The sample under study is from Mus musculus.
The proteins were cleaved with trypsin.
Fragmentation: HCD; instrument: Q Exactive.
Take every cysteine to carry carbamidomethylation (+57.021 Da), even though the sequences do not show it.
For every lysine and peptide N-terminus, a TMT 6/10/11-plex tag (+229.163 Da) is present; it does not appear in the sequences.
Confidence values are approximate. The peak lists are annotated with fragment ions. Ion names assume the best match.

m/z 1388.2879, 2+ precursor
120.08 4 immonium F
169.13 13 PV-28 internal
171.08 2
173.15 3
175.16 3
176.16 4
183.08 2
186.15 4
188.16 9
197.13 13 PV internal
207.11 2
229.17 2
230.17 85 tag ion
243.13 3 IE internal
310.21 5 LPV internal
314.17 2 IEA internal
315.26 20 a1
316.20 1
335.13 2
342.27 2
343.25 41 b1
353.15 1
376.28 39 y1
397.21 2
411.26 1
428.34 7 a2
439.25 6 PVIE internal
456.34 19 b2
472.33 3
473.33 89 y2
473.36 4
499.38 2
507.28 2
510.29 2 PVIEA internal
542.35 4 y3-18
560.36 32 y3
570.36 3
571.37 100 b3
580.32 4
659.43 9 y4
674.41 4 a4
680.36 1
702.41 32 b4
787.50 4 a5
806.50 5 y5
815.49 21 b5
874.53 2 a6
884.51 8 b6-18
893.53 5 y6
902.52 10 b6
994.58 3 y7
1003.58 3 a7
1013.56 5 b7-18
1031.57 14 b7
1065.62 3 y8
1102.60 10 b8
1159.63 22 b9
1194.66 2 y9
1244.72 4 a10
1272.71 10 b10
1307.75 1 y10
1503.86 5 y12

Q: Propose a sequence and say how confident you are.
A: {"LIDMLSEAGLPVIEATSFVSPK": "99%"}

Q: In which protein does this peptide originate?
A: Hydroxymethylglutaryl-CoA lyase, mitochondrial (Hmgcl, P38060), residues 59 to 80.

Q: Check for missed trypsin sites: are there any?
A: Zero.